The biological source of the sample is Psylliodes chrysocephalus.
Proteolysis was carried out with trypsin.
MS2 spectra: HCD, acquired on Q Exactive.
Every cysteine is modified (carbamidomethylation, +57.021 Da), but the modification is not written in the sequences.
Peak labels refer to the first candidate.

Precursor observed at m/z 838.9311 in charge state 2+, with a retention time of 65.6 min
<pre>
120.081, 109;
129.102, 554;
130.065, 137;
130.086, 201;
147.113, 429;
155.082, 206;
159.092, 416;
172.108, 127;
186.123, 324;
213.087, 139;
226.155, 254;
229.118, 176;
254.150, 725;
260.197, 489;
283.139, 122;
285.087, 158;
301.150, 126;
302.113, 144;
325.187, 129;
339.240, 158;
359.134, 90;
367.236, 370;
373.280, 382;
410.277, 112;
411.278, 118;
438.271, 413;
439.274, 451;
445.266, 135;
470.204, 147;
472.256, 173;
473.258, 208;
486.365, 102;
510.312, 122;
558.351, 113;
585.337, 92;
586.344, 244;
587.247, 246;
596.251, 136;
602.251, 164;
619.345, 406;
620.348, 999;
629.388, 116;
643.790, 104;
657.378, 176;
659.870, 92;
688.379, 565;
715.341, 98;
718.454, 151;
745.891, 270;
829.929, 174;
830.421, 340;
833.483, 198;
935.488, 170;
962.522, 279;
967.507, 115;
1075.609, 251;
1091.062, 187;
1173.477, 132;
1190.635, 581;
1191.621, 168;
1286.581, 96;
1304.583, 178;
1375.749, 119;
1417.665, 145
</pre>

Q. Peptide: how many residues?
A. It has 14 residues.

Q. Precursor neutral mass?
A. M = (m/z − 1.00728) × 2 = 1675.848 Da.

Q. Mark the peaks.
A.
* 147.11 = y1 +K
* 260.20 = y2 +I
* 373.28 = y3 +L
* 486.37 = y4 +I
* 718.45 = y6 +MT
* 833.48 = y7 +D
* 962.52 = y8 +E
* 1075.61 = y9 +L
* 1190.64 = y10 +D
* 659.87 = y11++ +K
* 1375.75 = y12 +G
* 688.38 = y12++
* 745.89 = y13++ +D
* 302.11 = b2 +WD
* 359.13 = b3 +G
* 602.25 = b5 +KD
* 715.34 = b6 +L
* 596.25 = b10++
* 1304.58 = b11 +I
* 1417.67 = b12 +L
* 129.10 = y1-H2O
* 130.09 = y1-NH3
* 470.20 = b4-NH3
* 587.25 = b10-H2O++
* 1286.58 = b11-H2O
* 643.79 = b11-H2O++
* 829.93 = precursor-H2O++
* 830.42 = precursor-NH3++
* 186.12 = int. GK
* 229.12 = int. DL
* 301.15 = int. DGK
* 159.09 = immonium W

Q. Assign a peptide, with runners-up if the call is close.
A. WDGKDLEDMTILIK
Posterior probability: 99%

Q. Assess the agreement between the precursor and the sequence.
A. The m/z should be 838.9318 in theory, so the error is -0.9 ppm.

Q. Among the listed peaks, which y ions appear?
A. y1, y2, y3, y4, y6, y7, y8, y9, y10, y11, y12 and y13.